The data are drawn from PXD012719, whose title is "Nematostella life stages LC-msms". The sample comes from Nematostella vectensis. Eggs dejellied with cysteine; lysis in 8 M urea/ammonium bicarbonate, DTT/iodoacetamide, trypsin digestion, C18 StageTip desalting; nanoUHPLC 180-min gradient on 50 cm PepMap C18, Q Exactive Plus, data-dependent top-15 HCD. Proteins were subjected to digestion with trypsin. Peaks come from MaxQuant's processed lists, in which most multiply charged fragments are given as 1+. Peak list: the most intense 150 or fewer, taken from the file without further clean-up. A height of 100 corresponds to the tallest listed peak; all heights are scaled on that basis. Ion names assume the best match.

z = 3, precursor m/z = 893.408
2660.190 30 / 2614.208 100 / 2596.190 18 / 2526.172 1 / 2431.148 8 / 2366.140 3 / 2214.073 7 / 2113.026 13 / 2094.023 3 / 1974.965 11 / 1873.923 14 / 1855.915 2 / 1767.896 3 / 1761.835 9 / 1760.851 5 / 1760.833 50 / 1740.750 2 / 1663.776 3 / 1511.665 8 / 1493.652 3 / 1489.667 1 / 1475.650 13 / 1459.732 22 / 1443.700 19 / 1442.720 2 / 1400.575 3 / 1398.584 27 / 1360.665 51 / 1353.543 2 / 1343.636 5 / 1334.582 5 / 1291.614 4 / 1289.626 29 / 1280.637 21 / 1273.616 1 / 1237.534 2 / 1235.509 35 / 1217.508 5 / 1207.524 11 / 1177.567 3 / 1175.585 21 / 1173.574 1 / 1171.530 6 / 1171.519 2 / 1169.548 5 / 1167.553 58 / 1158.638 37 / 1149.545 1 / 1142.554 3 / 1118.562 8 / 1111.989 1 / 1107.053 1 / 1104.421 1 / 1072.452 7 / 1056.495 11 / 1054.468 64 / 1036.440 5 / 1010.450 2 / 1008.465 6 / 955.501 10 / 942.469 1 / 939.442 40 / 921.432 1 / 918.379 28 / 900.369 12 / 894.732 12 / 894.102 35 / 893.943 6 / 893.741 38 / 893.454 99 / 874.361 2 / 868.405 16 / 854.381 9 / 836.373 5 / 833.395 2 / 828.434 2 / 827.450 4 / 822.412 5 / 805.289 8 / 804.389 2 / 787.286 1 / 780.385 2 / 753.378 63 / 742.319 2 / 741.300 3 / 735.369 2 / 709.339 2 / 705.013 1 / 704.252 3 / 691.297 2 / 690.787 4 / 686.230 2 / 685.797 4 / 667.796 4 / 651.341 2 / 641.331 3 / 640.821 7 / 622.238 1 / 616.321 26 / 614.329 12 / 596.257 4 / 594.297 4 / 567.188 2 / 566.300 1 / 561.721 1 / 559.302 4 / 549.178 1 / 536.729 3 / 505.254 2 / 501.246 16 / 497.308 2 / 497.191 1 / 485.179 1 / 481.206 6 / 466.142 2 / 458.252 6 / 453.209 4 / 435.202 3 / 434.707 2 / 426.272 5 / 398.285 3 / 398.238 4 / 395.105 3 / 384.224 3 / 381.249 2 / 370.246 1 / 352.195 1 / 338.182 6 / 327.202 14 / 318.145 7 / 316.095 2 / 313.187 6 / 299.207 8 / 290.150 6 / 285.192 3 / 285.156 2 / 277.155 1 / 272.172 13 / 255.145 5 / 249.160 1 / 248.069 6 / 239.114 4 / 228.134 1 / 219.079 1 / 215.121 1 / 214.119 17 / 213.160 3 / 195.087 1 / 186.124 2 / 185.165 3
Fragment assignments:
272.172: y2 +PR
458.252: y3 +W
559.302: y4 +T
616.321: y5 +G
753.378: y6 +H
868.405: y7 +D
434.707: y7²⁺
939.442: y8 +A
1054.468: y9 +D
1167.553: y10 +L
1280.637: y11 +L
640.821: y11²⁺
1443.700: y12 +Y
1663.776: y14 +GY
1760.833: y15 +P
1873.923: y16 +L
1974.965: y17 +T
1142.554: y20²⁺ +ATH
2431.148: y21 +M[Oxidation]
248.069: b2 +SC[Carbamidomethyl]
395.105: b3 +M[Oxidation]
466.142: b4 +A
567.188: b5 +T
704.252: b6 +H
805.289: b7 +T
918.379: b8 +L
1072.452: b10 +PG
536.729: b10²⁺
1235.509: b11 +Y
1398.584: b12 +Y
1511.665: b13 +L
255.145: y2-NH3
735.369: y6-H2O
921.432: y8-H2O
1149.545: y10-H2O
1855.915: y16-H2O
2094.023: y18-H2O
549.178: b5-H2O
741.300: b7-CH4SO
787.286: b7-H2O
854.381: b8-CH4SO
900.369: b8-H2O
1171.519: b11-CH4SO
1217.508: b11-H2O
1334.582: b12-CH4SO
690.787: b12-H2O²⁺
1493.652: b13-H2O
1207.524: a11
195.087: int HG
219.079: int M[Oxidation]A
239.114: int TH
249.160: int YL-CO
277.155: int YL
318.145: int PGY
352.195: int HTL
481.206: int PGYY
1761.835: y15 M+1
Assignment: SC[Carbamidomethyl]M[Oxidation]ATHTLPGYYLLDADHGTWPR (confidence 0.99)
PTMs: carbamidomethylation on C2 and oxidation on M3
Formula: C118H172N32O36S2
Monoisotopic mass: 2677.2053 Da
Matched intensity: 45%
Backbone bonds with an ion: 20 of 22
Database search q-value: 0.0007
Residues whose order the peaks leave open: S1-C2, P22-R23